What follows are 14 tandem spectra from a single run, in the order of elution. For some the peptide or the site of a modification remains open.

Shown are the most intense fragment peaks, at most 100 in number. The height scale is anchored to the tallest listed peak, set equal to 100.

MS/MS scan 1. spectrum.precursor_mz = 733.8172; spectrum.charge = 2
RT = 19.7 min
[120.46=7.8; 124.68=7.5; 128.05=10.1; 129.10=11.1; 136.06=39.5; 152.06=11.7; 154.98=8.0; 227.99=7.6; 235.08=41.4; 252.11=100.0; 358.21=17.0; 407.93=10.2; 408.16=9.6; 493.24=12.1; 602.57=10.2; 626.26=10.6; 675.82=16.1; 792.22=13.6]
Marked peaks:
y1-H2O	129.10
b2-NH3	235.08
b2	252.11
y3	358.21
b4-H2O	408.16
y5	626.26
Best match: NHSSGTVSATS[Phospho]PNK
How sure: very low, 25%
Other possibilities: NHSS[Phospho]GTVSATSPNK - very low, 10%; NHS[Phospho]SGTVSATSPNK - very low, 10%; NHSSGTVS[Phospho]ATSPNK - very low, 5%

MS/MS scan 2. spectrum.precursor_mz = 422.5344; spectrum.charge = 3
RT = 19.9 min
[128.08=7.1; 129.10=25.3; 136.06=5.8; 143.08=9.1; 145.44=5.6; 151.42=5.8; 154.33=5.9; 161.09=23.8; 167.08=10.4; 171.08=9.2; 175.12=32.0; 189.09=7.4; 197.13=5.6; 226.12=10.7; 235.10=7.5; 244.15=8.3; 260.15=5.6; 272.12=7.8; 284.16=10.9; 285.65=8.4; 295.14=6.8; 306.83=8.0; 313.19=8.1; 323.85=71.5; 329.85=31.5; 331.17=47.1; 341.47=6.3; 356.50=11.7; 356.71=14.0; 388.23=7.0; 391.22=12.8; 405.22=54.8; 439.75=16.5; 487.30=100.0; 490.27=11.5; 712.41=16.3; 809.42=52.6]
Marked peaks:
a2	161.09
b2-H2O	171.08
y1	175.12
b2	189.09
y4++	244.15
b3-H2O	272.12
internal PSK	313.19
y6++	356.71
y7-H3PO4++	391.22
y8-H3PO4++	439.75
y4	487.30
y9-H3PO4++	490.27
y6	712.41
Best match: TSTPS[Phospho]PQPSKR
How sure: very high, 99%

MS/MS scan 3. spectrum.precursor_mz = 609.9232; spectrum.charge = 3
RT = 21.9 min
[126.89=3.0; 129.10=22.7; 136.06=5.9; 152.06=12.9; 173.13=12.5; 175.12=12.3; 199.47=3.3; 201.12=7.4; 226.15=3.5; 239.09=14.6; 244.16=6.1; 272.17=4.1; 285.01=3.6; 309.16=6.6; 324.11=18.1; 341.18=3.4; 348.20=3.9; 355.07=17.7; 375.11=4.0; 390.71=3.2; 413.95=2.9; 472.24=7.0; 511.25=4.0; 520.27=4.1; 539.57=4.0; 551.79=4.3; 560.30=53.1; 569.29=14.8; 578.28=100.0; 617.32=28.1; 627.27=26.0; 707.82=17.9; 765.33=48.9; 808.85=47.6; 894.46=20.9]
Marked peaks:
a2	173.13
y1	175.12
b2	201.12
y5++	309.16
internal PDK	341.18
y8-H3PO4++	472.24
y4	520.27
y10-H3PO4++	578.28
y5	617.32
y10++	627.27
y13-H3PO4++	707.82
y14-H3PO4++	765.33
y15-H3PO4++	808.85
Best match: LSDSGDPDKES[Phospho]PGC[Carbamidomethyl]KR
How sure: very high, 99%

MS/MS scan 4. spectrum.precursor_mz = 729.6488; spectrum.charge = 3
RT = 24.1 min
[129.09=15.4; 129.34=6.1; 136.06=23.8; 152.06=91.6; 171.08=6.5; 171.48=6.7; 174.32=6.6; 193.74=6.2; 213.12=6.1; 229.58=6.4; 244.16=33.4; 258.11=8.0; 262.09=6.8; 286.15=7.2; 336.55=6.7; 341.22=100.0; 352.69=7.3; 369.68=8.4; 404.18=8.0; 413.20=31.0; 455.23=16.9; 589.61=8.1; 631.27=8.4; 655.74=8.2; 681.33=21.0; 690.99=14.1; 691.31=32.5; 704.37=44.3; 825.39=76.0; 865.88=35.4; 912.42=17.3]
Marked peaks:
y2	244.16
y3	341.22
y6++	352.69
b8++	369.68
b9-H2O++	404.18
b9++	413.20
b5	455.23
b7	681.33
y6	704.37
b9	825.39
b10	912.42
Best match: GRGPSPEGSSSTESS[Phospho]PEHPPK
How sure: moderate, 65%
Other possibilities: GRGPSPEGSSSTES[Phospho]SPEHPPK - very low, 10%; GRGPSPEGSSS[Phospho]TESSPEHPPK - very low, 5%; GRGPSPEGSSST[Phospho]ESSPEHPPK - very low, 5%

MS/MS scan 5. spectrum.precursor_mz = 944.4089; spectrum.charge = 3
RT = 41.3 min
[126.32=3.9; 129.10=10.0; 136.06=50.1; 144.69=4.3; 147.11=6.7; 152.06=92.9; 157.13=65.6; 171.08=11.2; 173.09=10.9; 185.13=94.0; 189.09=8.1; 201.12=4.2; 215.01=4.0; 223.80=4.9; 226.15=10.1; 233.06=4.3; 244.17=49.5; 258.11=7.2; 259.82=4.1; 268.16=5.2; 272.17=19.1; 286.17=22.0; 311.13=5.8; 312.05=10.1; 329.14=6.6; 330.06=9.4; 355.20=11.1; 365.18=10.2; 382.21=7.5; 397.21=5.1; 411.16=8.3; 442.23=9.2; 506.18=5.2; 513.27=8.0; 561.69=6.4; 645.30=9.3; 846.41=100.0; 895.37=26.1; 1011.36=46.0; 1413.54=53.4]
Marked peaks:
y1-H2O	129.10
y1	147.11
a2	157.13
internal TS-H2O	171.08
internal AT	173.09
b2	185.13
internal TS	189.09
internal IS	201.12
y2-H2O	226.15
y2	244.17
b3-H2O	268.16
b3	286.17
b4-H2O	355.20
y3	411.16
b5-H2O	442.23
y8++	506.18
b6-H2O	513.27
y9-H2O++	561.69
b17++	846.41
y8	1011.36
y12	1413.54
Best match: LATSSASSQSHTFISSVESEC[Carbamidomethyl]HSS[Phospho]PK
How sure: moderate, 80%
Other possibilities: LATSSASSQSHTFISSVESEC[Carbamidomethyl]HS[Phospho]SPK - very low, 10%

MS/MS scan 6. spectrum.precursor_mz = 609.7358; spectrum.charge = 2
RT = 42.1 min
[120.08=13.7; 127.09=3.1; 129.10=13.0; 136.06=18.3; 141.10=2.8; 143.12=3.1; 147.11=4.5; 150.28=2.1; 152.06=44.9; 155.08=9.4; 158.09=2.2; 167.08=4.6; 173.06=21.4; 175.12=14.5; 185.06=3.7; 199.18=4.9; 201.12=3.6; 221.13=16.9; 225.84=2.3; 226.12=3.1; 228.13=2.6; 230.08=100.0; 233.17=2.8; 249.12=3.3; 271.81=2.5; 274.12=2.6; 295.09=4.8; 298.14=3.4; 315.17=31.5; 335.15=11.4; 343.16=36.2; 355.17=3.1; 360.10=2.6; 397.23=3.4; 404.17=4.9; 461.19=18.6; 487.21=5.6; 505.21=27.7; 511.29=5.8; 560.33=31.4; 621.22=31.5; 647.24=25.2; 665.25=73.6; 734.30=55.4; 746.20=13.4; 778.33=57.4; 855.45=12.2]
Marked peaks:
y1-NH3	158.09
b2	173.06
y1	175.12
internal GGL	228.13
b3	230.08
internal IC[Carbamidomethyl]	274.12
a4	315.17
y2	335.15
b4	343.16
y3-H3PO4	404.17
y4-H3PO4	505.21
y5-H3PO4	665.25
y5-NH3	746.20
y6-H3PO4	778.33
Best match: DGGLIC[Carbamidomethyl]TS[Phospho]C[Carbamidomethyl]R
How sure: high, 85%
Other possibilities: DGGLIC[Carbamidomethyl]T[Phospho]SC[Carbamidomethyl]R - very low, 15%

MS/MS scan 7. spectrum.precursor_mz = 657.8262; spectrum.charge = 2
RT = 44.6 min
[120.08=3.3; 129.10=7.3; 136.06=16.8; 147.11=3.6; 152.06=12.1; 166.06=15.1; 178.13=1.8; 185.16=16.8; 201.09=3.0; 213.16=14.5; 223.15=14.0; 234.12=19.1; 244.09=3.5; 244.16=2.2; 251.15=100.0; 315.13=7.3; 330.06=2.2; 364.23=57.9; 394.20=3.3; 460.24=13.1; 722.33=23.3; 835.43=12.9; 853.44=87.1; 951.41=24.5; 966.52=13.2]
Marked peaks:
y1-H2O	129.10
y1	147.11
a2	223.15
b2	251.15
b3	364.23
y4	460.24
y9-H3PO4	853.44
y9	951.41
y10-H3PO4	966.52
Best match: IHIPGGLS[Phospho]PESK
How sure: high, 90%

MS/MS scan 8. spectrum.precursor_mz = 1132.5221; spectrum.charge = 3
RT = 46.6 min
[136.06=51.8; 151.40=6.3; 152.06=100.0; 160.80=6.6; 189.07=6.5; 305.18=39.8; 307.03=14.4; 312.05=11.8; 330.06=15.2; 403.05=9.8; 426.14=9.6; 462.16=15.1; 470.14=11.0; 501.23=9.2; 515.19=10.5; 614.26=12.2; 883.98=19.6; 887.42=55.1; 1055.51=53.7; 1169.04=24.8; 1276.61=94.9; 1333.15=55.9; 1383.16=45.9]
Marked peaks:
b2	189.07
y3	305.18
b5	462.16
b6-H2O	515.19
b7-H2O	614.26
y9	887.42
y11	1055.51
Best match: MGGTDAVITNVSGSVSSAGRPASAS[Phospho]PAPNANADGTK
How sure: very low, 30%
Other possibilities: MGGTDAVITNVSGSVSSAGRPAS[Phospho]ASPAPNANADGTK - very low, 5%; MGGTDAVITNVSGSVS[Phospho]SAGRPASASPAPNANADGTK - very low, 5%; MGGTDAVITNVSGSVSS[Phospho]AGRPASASPAPNANADGTK - very low, 5%

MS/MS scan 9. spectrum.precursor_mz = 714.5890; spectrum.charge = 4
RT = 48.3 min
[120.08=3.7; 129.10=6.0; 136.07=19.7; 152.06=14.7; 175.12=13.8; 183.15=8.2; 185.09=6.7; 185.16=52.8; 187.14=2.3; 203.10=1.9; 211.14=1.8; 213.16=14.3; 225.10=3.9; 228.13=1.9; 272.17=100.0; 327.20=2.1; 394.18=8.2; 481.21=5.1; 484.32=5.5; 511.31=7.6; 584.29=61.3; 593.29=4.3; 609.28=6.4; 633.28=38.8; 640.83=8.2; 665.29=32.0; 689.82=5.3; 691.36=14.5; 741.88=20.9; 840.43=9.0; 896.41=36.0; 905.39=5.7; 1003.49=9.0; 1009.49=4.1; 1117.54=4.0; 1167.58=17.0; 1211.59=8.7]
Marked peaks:
Imm-F	120.08
y1	175.12
internal LP-CO	183.15
internal TT-H2O	185.09
a2	185.16
internal TT	203.10
internal LP	211.14
b2	213.16
internal HS	225.10
internal IN	228.13
y2	272.17
b3	327.20
internal NAAH	394.18
y4-H3PO4	511.31
y10-H3PO4++	584.29
y4	609.28
y10++	633.28
y11-H3PO4++	640.83
y11++	689.82
y12-H3PO4++	691.36
y13-H3PO4++	741.88
b8	840.43
b9	1003.49
b10	1117.54
y10-H3PO4	1167.58
Best match: VINAAHSFYNGTTTLPISDEDRT[Phospho]PR
How sure: very high, 98%

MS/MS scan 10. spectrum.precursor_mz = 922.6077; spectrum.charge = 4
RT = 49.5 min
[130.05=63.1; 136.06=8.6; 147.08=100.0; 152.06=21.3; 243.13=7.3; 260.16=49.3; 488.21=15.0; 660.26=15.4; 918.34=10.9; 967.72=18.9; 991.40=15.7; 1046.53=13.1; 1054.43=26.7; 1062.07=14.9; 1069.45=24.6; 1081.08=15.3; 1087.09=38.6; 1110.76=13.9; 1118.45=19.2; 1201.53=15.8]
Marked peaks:
y1-NH3	130.05
y1	147.08
y2-NH3	243.13
y2	260.16
b4	488.21
b6	660.26
b8	918.34
b19-H3PO4++	1069.45
b19++	1118.45
b11	1201.53
Best match: TRDDGDEEGLLTHS[Phospho]EEELEHSQDT[Phospho]DADDGALQ
How sure: very low, 20%
Other possibilities: TRDDGDEEGLLTHS[Phospho]EEELEHS[Phospho]QDTDADDGALQ - very low, 20%; TRDDGDEEGLLT[Phospho]HSEEELEHSQDT[Phospho]DADDGALQ - very low, 10%; TRDDGDEEGLLT[Phospho]HSEEELEHS[Phospho]QDTDADDGALQ - very low, 10%

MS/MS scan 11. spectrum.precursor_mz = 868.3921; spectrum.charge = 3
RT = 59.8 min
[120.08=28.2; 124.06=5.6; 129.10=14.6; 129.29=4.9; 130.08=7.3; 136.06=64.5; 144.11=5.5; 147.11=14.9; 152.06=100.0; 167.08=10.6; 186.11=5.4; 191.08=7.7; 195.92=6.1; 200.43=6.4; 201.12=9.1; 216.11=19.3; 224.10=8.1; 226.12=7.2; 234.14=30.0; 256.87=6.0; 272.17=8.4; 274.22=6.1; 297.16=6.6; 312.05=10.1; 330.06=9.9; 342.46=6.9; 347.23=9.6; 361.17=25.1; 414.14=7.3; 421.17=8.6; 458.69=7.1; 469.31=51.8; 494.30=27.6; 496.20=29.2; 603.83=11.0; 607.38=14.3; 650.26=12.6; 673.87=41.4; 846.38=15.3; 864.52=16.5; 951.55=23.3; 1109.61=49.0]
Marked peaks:
Imm-F	120.08
y1-H2O	129.10
y1-NH3	130.08
y1	147.11
a2	191.08
internal LS	201.12
y2	234.14
y3	347.23
b8-H2O++	414.14
y4	494.30
b5-H3PO4	496.20
y12++	603.83
y5	607.38
b7-H3PO4	650.26
y14-H3PO4++	673.87
b9-H3PO4	846.38
y8	864.52
y9	951.55
y11	1109.61
Best match: SMAHS[Phospho]PGPVSQAS[Phospho]PGTSSAVLFLSK
How sure: moderate, 70%
Other possibilities: S[Phospho]MAHSPGPVSQAS[Phospho]PGTSSAVLFLSK - very low, 15%; SMAHS[Phospho]PGPVS[Phospho]QASPGTSSAVLFLSK - very low, 5%

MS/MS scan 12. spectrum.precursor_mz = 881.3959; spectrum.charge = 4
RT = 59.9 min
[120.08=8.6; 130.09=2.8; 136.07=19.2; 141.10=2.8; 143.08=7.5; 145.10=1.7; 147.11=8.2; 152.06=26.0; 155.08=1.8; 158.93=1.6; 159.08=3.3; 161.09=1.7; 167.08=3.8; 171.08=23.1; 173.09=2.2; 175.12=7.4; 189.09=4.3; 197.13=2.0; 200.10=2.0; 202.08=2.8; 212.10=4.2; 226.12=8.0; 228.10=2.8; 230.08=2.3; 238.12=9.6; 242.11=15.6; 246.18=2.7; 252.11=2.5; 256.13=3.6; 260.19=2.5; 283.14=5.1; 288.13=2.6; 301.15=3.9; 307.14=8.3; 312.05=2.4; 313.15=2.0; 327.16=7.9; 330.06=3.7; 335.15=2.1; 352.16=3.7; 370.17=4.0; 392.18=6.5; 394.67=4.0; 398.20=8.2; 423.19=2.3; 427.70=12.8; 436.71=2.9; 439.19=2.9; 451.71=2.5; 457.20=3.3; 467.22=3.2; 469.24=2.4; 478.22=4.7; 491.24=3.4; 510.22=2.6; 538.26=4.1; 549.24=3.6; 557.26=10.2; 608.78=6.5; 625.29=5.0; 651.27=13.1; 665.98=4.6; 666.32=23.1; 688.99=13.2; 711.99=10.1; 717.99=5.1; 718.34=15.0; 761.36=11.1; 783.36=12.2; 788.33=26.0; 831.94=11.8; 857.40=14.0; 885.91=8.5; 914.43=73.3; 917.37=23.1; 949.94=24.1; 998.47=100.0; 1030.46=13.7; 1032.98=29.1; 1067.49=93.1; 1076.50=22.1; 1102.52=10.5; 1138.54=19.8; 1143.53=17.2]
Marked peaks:
internal AA	143.08
internal TA-CO	145.10
internal TA-H2O	155.08
internal SA	159.08
a2	161.09
b2-H2O	171.08
internal TA	173.09
y1	175.12
b2	189.09
internal PAG	226.12
internal APS-H2O	238.12
b3-H2O	242.11
internal APS	256.13
internal PAGG	283.14
internal SAAA	301.15
y2	335.15
y6++	394.67
internal PSAAA	398.20
y4	491.24
y5	651.27
y19+++	665.98
y6	788.33
y15++	857.40
y16++	885.91
y17++	914.43
y7	917.37
y18++	949.94
y19++	998.47
y8	1030.46
y20-H3PO4++	1032.98
y21-H3PO4++	1076.50
y9	1143.53
Best match: STAPSAAASASASAAASS[Phospho]PAGGGAEALELLEHC[Carbamidomethyl]GVC[Carbamidomethyl]R
How sure: moderate, 70%

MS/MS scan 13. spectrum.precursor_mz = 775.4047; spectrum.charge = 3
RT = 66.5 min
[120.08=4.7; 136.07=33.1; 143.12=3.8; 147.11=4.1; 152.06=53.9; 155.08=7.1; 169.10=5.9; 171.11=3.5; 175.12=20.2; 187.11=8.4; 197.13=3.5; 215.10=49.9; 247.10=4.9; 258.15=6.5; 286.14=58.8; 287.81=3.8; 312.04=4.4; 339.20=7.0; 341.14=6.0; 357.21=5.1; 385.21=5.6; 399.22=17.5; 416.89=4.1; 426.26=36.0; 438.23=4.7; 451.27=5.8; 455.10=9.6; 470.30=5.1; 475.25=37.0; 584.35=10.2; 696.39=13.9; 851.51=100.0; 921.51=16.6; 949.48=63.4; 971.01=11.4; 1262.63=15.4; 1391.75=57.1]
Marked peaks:
internal AV-CO	143.12
internal PG	155.08
internal AV	171.11
y1	175.12
a2	187.11
b2	215.10
a3	258.15
b3	286.14
internal PGAD	341.14
a4	357.21
b4	385.21
internal DAVL	399.22
y8-H3PO4++	426.26
internal LVTH	451.27
y4-H3PO4	470.30
y8++	475.25
y5-H3PO4	584.35
y14-H3PO4++	696.39
y8-H3PO4	851.51
y18-H3PO4++	921.51
y8	949.48
b13	1262.63
y14-H3PO4	1391.75
Best match: VDAVLVTHPGADSLPGLNS[Phospho]LLR
How sure: high, 90%

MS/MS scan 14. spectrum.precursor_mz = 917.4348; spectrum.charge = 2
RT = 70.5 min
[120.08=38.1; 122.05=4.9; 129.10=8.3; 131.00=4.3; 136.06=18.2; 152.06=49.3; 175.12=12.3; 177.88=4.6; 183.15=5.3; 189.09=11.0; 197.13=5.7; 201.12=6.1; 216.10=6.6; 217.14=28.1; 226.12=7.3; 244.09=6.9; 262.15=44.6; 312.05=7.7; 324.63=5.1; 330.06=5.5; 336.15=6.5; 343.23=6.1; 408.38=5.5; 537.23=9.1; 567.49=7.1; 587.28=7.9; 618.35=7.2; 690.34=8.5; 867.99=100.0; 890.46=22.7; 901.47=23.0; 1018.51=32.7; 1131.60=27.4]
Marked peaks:
Imm-F	120.08
y1	175.12
b3-H3PO4	244.09
y2	262.15
internal SFT	336.15
y6	690.34
y8	890.46
y9	1018.51
y10	1131.60
Best match: S[Phospho]SSFTLLQSLAIEDSR
How sure: low, 45%
Other possibilities: SSSFT[Phospho]LLQSLAIEDSR - very low, 20%; SSS[Phospho]FTLLQSLAIEDSR - very low, 15%; SS[Phospho]SFTLLQSLAIEDSR - very low, 10%

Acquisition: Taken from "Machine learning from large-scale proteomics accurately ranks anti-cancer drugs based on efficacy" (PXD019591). The analysed material came from Homo sapiens. Experimental condition: material: cancer cell line. Enzyme: trypsin. MS instrument: Q Exactive Plus.